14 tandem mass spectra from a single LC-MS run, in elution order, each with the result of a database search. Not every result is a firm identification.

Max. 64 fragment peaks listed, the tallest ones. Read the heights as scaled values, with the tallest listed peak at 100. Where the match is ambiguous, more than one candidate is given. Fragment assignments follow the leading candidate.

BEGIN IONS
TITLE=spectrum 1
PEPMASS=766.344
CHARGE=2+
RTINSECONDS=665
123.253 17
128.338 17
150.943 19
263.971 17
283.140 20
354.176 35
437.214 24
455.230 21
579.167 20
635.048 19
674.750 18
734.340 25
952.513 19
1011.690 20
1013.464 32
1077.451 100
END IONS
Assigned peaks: 283.140 PGQ internal, 354.176 b4, 437.214 b5-H2O, 455.230 b5, 734.340 precursor-CH4SO²⁺, 1013.464 y10-CH4SO, 1077.451 y10
Top hit: APGQTPGDASAEQM(+15.99)R, 0.60

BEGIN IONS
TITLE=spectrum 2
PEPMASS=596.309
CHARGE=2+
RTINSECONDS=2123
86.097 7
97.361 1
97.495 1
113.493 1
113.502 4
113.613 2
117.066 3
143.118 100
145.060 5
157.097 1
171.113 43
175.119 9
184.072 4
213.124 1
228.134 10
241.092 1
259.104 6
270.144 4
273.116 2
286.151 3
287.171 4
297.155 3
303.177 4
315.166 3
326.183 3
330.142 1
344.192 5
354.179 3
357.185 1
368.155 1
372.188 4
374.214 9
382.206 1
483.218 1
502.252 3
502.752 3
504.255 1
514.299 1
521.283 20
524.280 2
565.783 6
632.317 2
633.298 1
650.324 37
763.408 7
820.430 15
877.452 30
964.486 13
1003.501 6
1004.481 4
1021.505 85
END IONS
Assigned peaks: 86.097 imm(L/I), 117.066 GS-CO internal, 143.118 a2, 145.060 GS internal, 157.097 VG internal, 171.113 b2, 175.119 y1, 228.134 b3, 259.104 GSGG internal, 286.151 y2-NH3, 287.171 a4, 297.155 b4-H2O, 303.177 y2, 315.166 b4, 344.192 a5, 354.179 b5-H2O, 357.185 y3-NH3, 372.188 b5, 374.214 y3, 382.206 y6²⁺, 502.252 y10-H2O²⁺, 502.752 y10-H2O²⁺ M+1, 504.255 y4-NH3, 521.283 y4, 524.280 b7-H2O, 632.317 y5-H2O, 633.298 y5-NH3, 650.324 y5, 763.408 y6, 820.430 y7, 877.452 y8, 964.486 y9, 1003.501 y10-H2O, 1004.481 y10-NH3, 1021.505 y10
Top hit: AVGSGGIEFAQR, 0.99

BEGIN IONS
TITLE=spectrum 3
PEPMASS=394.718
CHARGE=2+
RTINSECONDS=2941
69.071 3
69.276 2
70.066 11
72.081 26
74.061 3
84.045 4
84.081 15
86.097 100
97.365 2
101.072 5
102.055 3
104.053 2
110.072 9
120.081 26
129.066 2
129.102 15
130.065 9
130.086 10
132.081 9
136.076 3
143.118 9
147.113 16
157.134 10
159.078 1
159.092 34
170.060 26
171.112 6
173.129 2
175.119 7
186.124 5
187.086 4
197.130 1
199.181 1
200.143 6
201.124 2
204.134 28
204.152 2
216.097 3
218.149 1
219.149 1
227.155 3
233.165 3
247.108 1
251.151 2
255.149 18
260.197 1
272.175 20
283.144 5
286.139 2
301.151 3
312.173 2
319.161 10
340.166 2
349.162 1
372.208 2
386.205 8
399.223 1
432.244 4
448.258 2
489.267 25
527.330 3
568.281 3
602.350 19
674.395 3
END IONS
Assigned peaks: 84.081 imm(K-NH3), 86.097 imm(L/I), 129.102 y1-H2O, 130.086 y1-NH3, 143.118 LG-CO internal, 147.113 y1, 159.092 imm(W), 171.112 LG internal, 186.124 y2-H2O, 204.134 y2, 272.175 a2, 286.139 GLD internal, 301.151 y3-H2O, 319.161 y3, 386.205 precursor-NH3²⁺, 399.223 LGLD internal, 432.244 y4, 489.267 y5, 602.350 y6
Top hit: WLGLDGK, 0.99

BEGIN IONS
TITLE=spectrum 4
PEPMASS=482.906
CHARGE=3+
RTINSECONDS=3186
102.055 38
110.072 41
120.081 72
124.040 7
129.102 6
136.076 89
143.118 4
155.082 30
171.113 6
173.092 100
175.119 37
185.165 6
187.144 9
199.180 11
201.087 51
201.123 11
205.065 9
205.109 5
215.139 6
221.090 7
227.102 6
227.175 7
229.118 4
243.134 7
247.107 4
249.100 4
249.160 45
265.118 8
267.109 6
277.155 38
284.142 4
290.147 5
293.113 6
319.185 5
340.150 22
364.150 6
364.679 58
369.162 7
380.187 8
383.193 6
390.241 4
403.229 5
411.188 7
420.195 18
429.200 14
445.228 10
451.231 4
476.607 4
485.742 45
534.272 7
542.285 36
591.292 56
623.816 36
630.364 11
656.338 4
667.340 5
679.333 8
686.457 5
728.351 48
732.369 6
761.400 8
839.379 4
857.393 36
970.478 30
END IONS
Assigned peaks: 102.055 imm(E), 110.072 imm(H), 136.076 imm(Y), 173.092 a2, 175.119 y1, 199.180 LL-CO internal, 201.087 b2, 201.123 LD-CO internal, 215.139 LE-CO internal, 227.175 LL internal, 229.118 LD internal, 243.134 LE internal, 249.100 EH-H2O internal, 249.160 YL-CO internal, 265.118 EY-CO internal, 267.109 EH internal, 277.155 YL internal, 290.147 y2, 293.113 EY internal, 364.150 b3, 364.679 y6²⁺, 390.241 YLL internal, 403.229 y3, 420.195 y7-H2O²⁺, 429.200 y7²⁺, 485.742 y8²⁺, 534.272 y4, 542.285 y9²⁺, 591.292 y5, 623.816 y10²⁺, 679.333 y11-H2O²⁺, 728.351 y6, 839.379 y7-H2O, 857.393 y7, 970.478 y8
Top hit: AEYLLEHGMLDR, 0.99

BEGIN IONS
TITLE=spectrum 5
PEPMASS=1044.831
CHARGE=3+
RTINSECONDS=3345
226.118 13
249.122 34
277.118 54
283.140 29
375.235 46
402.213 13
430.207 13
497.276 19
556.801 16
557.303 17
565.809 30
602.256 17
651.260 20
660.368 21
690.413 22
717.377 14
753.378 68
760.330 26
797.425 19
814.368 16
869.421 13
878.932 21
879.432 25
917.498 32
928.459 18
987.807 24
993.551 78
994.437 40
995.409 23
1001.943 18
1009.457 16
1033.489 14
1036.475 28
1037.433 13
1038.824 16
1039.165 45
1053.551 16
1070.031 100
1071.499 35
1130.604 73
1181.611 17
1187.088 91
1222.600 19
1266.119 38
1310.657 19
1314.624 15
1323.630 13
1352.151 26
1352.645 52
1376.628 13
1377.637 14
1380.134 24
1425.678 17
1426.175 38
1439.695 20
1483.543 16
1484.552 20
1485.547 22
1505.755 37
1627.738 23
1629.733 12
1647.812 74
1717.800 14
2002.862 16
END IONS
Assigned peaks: 226.118 PQ internal, 283.140 b3, 375.235 y3, 402.213 a4, 430.207 b4, 497.276 y9²⁺, 556.801 y10-H2O²⁺, 557.303 y10-H2O²⁺ M+1, 565.809 y10²⁺, 602.256 b6, 660.368 y6, 753.378 y13²⁺, 760.330 b8, 797.425 y7, 814.368 b16²⁺, 878.932 y16²⁺, 879.432 y16²⁺ M+1, 928.459 y17²⁺, 993.551 y9, 994.437 b10, 1001.943 b19²⁺, 1038.824 precursor-H2O³⁺, 1039.165 precursor-NH3³⁺, 1070.031 y19²⁺, 1130.604 y10, 1187.088 y21²⁺, 1222.600 y22²⁺, 1266.119 y23²⁺, 1314.624 y24-H2O²⁺, 1323.630 y24²⁺, 1352.151 y25²⁺, 1352.645 y25²⁺ M+1, 1376.628 b13, 1377.637 b13 M+1, 1425.678 y26²⁺, 1426.175 y26²⁺ M+1, 1505.755 y13, 1627.738 b16, 2002.862 b19
Top hit: GPQFGDSAPHPWVGGHPYDHPVHGIDISR, 0.99

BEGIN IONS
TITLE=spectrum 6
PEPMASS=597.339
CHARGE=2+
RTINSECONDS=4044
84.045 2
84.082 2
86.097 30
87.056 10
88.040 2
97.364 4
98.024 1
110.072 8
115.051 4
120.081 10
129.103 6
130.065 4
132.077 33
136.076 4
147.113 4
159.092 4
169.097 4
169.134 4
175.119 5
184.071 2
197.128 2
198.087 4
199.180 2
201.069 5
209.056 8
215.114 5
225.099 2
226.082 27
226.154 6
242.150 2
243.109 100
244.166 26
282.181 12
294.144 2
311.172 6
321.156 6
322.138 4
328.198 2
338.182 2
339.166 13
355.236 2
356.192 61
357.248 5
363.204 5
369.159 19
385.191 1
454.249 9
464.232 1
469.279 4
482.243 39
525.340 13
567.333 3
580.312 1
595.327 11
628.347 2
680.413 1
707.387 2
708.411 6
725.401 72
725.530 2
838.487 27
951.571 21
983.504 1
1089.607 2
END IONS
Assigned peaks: 84.045 imm(Q-NH3), 84.082 imm(K-NH3), 86.097 imm(L/I), 87.056 a1, 129.103 y1-H2O, 147.113 y1, 169.097 PA internal, 201.069 PC internal, 215.114 a2, 225.099 b2-H2O, 226.082 b2-NH3, 226.154 y2-H2O, 242.150 QL internal, 243.109 b2, 244.166 y2, 282.181 PAL internal, 328.198 a3, 338.182 b3-H2O, 339.166 b3-NH3, 355.236 QLL internal, 356.192 b3, 357.248 y3, 363.204 y7²⁺, 369.159 PCPA internal, 385.191 CPAL internal, 469.279 b4, 482.243 PCPAL internal, 525.340 y5, 628.347 y6, 725.401 y7, 838.487 y8, 951.571 y9
Top hit: NQLLPCPALPK, 0.90

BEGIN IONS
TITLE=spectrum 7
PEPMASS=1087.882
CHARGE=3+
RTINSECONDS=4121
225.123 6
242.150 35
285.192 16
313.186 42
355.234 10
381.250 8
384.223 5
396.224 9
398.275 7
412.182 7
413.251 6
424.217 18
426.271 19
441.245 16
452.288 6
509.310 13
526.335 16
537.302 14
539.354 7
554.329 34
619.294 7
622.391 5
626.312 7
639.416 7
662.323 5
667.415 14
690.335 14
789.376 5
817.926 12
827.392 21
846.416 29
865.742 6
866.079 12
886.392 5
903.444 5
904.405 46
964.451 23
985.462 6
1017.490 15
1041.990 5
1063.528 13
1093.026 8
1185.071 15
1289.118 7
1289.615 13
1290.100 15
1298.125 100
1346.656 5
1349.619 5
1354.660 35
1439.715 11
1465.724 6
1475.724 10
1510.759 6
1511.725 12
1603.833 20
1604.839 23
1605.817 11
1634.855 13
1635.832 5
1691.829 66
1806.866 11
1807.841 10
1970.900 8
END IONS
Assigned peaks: 225.123 b2-NH3, 242.150 b2, 285.192 a3, 313.186 b3, 355.234 AGIL internal, 381.250 GILP internal, 384.223 b4, 412.182 PEGQ internal, 413.251 a5, 424.217 b5-NH3, 441.245 b5, 526.335 a6, 537.302 b6-NH3, 554.329 b6, 619.294 y5, 626.312 PEGQTL internal, 639.416 a7, 667.415 b7, 690.335 y6, 789.376 y14-NH3²⁺, 827.392 y7, 846.416 y15²⁺, 964.451 y8, 985.462 y17²⁺, 1063.528 y9, 1185.071 y21²⁺, 1289.118 y23-H2O²⁺, 1289.615 y23-NH3²⁺, 1298.125 y23²⁺, 1354.660 y24²⁺, 1439.715 y26²⁺, 1465.724 y13, 1510.759 y28²⁺, 1691.829 y15, 1806.866 y16
Top hit: LQAAGILPEGQTLYDPESTTIVHHANQAMR, 0.99

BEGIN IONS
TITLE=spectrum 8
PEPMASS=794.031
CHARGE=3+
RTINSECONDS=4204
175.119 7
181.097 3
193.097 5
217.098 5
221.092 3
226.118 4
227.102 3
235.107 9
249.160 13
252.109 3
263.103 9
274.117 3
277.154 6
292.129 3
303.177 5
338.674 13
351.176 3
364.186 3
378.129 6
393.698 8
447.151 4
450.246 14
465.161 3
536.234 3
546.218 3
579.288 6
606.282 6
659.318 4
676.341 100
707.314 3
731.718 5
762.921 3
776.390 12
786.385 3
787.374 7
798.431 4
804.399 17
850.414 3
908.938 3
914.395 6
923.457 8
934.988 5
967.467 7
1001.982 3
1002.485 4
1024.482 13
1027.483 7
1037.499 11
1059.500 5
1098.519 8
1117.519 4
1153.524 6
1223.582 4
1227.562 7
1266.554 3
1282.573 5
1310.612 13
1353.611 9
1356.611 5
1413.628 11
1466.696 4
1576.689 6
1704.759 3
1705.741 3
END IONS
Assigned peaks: 175.119 y1, 193.097 GY-CO internal, 221.092 GY internal, 226.118 QP internal, 227.102 PE internal, 235.107 a2, 252.109 NH internal, 263.103 b2, 292.129 YQ internal, 303.177 y3, 338.674 y6²⁺, 351.176 VNH internal, 378.129 b3, 393.698 y7-H2O²⁺, 447.151 b4-H2O, 450.246 y4, 465.161 b4, 546.218 b5-H2O, 579.288 y5, 659.318 y6-NH3, 676.341 y6, 707.314 b13²⁺, 786.385 y7-H2O, 787.374 y7-NH3, 804.399 y7, 908.938 y16²⁺, 914.395 b8, 967.467 y8, 1001.982 y18²⁺, 1002.485 y18²⁺ M+1, 1024.482 y9, 1027.483 b9, 1059.500 y19²⁺, 1098.519 b10, 1153.524 y10, 1227.562 b11, 1282.573 y11, 1353.611 y12, 1356.611 b12, 1413.628 b13, 1466.696 y13, 1576.689 b14, 1704.759 b15
Top hit: FDDSVVNHLAEEGYQPEFGAR, 0.99

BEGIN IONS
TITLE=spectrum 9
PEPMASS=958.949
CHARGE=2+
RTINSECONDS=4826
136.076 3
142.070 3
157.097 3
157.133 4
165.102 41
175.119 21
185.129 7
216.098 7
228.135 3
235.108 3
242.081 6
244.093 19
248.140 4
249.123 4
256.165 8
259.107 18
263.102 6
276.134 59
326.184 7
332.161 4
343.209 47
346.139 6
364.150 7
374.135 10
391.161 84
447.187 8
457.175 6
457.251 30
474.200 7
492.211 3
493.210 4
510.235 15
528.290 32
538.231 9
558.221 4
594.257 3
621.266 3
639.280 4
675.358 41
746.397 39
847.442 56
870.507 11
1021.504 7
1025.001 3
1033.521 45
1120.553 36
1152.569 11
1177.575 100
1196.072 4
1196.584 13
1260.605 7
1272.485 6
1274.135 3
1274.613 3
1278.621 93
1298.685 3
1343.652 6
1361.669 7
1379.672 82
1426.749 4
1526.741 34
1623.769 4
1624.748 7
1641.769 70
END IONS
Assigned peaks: 175.119 y1, 216.098 QD-CO internal, 235.108 DF-CO internal, 244.093 QD internal, 248.140 a2, 249.123 FT internal, 259.107 b2-NH3, 263.102 DF internal, 276.134 b2, 326.184 y3-NH3, 343.209 y3, 346.139 DFT-H2O internal, 364.150 DFT internal, 374.135 b3-NH3, 391.161 b3, 457.251 y4, 492.211 QDFT internal, 510.235 a4, 528.290 y5, 538.231 b4, 621.266 b5-H2O, 639.280 b5, 675.358 y6, 746.397 y7, 847.442 y8, 1033.521 y9, 1120.553 y10, 1177.575 y11, 1260.605 y12-H2O, 1278.621 y12, 1361.669 y13-H2O, 1379.672 y13, 1526.741 y14, 1623.769 y15-H2O, 1624.748 y15-NH3, 1641.769 y15
Top hit: FQDFTTGSWTAFANPAR, 0.99
Probable co-eluting peptide: ALAAGVSPGTFDSAMAGAHYQPSIVALDR (3+), giving 185.129 b2, 256.165 b3, 870.507 y8, 1298.685 y11, 1426.749 y13

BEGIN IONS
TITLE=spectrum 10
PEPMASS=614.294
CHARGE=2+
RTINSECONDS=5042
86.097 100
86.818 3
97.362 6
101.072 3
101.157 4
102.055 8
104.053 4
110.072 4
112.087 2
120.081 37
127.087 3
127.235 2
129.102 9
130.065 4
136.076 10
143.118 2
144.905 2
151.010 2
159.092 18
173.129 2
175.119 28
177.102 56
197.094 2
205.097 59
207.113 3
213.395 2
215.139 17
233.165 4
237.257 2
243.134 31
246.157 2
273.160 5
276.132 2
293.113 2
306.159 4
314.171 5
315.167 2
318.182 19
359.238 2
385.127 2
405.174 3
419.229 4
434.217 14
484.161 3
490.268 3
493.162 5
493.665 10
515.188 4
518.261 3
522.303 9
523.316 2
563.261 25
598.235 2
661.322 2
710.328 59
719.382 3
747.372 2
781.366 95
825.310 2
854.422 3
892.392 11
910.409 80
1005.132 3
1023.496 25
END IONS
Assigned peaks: 86.097 imm(L/I), 101.072 imm(Q), 102.055 imm(E), 104.053 imm(M), 112.087 imm(R-NH3), 120.081 imm(F), 175.119 y1, 177.102 a2, 205.097 b2, 215.139 LE-CO internal, 243.134 LE internal, 306.159 y2, 314.171 LEA internal, 318.182 b3, 405.174 FEQ internal, 434.217 y3, 490.268 a5, 518.261 b5, 563.261 y4, 710.328 y5, 781.366 y6, 892.392 y7-H2O, 910.409 y7, 1023.496 y8
Top hit: GFLEAFEQMR, 0.99

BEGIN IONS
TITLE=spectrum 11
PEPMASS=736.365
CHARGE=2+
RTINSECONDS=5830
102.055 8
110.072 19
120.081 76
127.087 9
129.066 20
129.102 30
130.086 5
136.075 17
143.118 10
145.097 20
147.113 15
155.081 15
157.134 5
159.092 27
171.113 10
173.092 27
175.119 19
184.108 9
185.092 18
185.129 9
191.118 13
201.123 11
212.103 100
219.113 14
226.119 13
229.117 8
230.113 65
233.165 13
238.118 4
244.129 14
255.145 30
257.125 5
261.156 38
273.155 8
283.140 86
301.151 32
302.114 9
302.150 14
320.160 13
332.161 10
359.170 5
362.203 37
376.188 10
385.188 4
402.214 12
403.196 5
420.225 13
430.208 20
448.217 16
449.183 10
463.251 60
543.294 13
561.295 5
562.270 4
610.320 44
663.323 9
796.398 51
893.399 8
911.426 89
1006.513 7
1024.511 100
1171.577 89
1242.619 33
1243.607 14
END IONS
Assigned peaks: 120.081 imm(F), 129.066 b2, 129.102 y1-H2O, 130.086 y1-NH3, 145.097 AT-CO internal, 147.113 y1, 155.081 AT-H2O internal, 159.092 imm(W), 173.092 AT internal, 191.118 AF-CO internal, 201.123 LD-CO internal, 212.103 b3-H2O, 219.113 AF internal, 229.117 LD internal, 230.113 b3, 244.129 y2-NH3, 261.156 y2, 273.155 a4, 283.140 b4-H2O, 301.151 b4, 302.114 DW internal, 302.150 TAF-H2O internal, 320.160 TAF internal, 362.203 y3, 376.188 FLD internal, 420.225 a5, 430.208 b5-H2O, 448.217 b5, 449.183 DWF internal, 463.251 y4, 543.294 b6-H2O, 610.320 y5, 796.398 y6, 911.426 y7, 1024.511 y8, 1171.577 y9, 1242.619 y10
Top hit: GATAFLDWFTTNK, 0.99

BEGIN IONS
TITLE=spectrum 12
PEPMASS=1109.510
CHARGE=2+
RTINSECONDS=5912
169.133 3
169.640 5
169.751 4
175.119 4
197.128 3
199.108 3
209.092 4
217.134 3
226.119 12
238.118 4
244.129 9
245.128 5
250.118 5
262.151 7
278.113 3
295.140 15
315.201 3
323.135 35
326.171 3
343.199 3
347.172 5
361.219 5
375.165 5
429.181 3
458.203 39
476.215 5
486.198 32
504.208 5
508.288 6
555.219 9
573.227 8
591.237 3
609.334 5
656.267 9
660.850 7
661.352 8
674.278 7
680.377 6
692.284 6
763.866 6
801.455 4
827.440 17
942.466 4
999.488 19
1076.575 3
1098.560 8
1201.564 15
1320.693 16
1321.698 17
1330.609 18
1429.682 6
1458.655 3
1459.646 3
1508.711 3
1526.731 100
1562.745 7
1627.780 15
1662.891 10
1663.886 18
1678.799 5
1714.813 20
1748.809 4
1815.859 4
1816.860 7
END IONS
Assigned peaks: 169.133 PV-CO internal, 175.119 y1, 197.128 PV internal, 199.108 a2, 209.092 b2-H2O, 245.128 y2-NH3, 262.151 y2, 278.113 GGY internal, 323.135 b4-H2O, 326.171 PVE internal, 361.219 y3, 375.165 PGGY internal, 429.181 PVEC internal, 476.215 a5, 486.198 b5-H2O, 504.208 b5, 508.288 y4, 573.227 b6-H2O, 591.237 b6, 609.334 y5, 674.278 b7-H2O, 680.377 y6, 692.284 b7, 763.866 y14²⁺, 827.440 y7, 942.466 y8, 999.488 y9, 1098.560 y10, 1201.564 y11, 1330.609 y12, 1429.682 y13, 1508.711 y14-H2O, 1526.731 y14, 1627.780 y15, 1714.813 y16
Top hit: EPGGYSTPVECVGDFATFVSR, 0.90

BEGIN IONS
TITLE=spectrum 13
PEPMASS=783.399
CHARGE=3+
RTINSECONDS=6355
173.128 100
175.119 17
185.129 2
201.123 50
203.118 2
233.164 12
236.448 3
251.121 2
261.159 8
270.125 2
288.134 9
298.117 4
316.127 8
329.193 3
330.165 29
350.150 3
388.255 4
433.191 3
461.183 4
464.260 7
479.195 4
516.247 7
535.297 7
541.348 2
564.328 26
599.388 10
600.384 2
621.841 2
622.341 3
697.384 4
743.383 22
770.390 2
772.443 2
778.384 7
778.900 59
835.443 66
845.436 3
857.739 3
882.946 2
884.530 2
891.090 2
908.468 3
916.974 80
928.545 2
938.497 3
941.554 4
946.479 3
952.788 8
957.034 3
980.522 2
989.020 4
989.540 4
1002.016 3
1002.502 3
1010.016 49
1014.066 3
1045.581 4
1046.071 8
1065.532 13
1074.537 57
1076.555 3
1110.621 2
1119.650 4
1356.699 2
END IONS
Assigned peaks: 173.128 a2, 175.119 y1, 185.129 LA internal, 201.123 b2, 288.134 EW-CO internal, 298.117 EW-H2O internal, 316.127 EW internal, 330.165 b3, 350.150 WY internal, 461.183 EWY-H2O internal, 479.195 EWY internal, 516.247 b4, 564.328 y8²⁺, 599.388 y5, 621.841 y9²⁺, 622.341 y9²⁺ M+1, 743.383 y11²⁺, 770.390 y12-NH3²⁺, 778.900 y12²⁺, 835.443 y13²⁺, 908.468 y14-NH3²⁺, 916.974 y14²⁺, 1010.016 y15²⁺, 1065.532 y16-H2O²⁺, 1074.537 y16²⁺, 1110.621 y8-NH3
Top hit: TVEWYLANEDWWRPLLTR, 0.99

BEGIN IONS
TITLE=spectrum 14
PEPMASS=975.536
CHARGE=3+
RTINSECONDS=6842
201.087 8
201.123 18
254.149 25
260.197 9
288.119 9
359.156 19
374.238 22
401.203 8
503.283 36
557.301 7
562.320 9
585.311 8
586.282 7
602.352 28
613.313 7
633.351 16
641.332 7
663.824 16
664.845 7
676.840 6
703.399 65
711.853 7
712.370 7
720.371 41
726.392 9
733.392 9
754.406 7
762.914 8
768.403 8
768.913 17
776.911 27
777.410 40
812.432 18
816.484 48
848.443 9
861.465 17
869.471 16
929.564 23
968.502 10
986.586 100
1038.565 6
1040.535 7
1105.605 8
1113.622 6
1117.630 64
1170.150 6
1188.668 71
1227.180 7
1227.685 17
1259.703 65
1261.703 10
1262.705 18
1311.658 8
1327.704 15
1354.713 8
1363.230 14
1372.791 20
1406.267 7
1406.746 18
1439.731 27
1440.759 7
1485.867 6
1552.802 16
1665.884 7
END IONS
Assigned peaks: 201.087 AE internal, 201.123 b2, 254.149 b3-H2O, 260.197 y2, 288.119 SAE internal, 359.156 SAEA internal, 374.238 y3, 401.203 b4, 503.283 y4, 586.282 b6, 602.352 y5, 703.399 y6, 711.853 b13-NH3²⁺, 720.371 b13²⁺, 768.403 b14-NH3²⁺, 776.911 b14²⁺, 777.410 b14²⁺ M+1, 816.484 y7, 929.564 y8, 986.586 y9, 1113.622 y20²⁺, 1117.630 y10, 1170.150 y21²⁺, 1188.668 y11, 1227.180 y22²⁺, 1227.685 y22²⁺ M+1, 1259.703 y12, 1262.705 y23²⁺, 1311.658 b12, 1372.791 y13, 1406.267 y26²⁺, 1439.731 b13, 1485.867 y14, 1552.802 b14, 1665.884 b15
Top hit: ISAEANLQLAHYQLLAAMGLLTVENLK, 0.99

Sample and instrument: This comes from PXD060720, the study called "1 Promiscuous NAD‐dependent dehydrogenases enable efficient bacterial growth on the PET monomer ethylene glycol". The sample comes from Paracoccus denitrificans SD1. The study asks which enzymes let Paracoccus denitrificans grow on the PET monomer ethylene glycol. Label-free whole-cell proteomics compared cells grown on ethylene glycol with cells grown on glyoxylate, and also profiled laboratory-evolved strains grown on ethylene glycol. Experimental condition: material: cells. Proteins were subjected to digestion with trypsin. Instrument: Orbitrap Exploris 480, HCD.